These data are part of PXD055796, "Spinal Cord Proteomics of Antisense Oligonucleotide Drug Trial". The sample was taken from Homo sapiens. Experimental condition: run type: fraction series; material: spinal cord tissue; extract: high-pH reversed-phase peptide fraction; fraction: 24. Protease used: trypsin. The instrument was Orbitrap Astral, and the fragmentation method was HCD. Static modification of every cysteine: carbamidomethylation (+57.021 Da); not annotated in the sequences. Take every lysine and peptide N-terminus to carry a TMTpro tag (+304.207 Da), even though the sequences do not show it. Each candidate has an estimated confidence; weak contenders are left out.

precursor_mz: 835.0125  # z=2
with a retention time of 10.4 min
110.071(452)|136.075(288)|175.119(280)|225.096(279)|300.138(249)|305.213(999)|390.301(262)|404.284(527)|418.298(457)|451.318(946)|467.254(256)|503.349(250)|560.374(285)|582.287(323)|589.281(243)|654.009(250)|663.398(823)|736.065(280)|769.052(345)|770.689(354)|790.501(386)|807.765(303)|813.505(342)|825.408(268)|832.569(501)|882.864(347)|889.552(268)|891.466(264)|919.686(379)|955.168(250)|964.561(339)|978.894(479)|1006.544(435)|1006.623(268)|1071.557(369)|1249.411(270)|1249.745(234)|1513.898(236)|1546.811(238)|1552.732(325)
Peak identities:
* 451.318 = y1
* 663.398 = y3
* 404.284 = b1
* 503.349 = b2
* 560.374 = b3
* 1006.623 = b7
* 889.552 = b6-H2O
* 305.213 = tag ion
Top candidate: VVGVFTVPDK
Confidence: 98%
Other possibilities: none
PTMs: only the fixed ones; Precursor mass error: -0.2 ppm; Share of listed intensity explained: 30%; Bonds covered: 5 of 9; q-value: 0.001; Precursor neutral mass: 1668.010 Da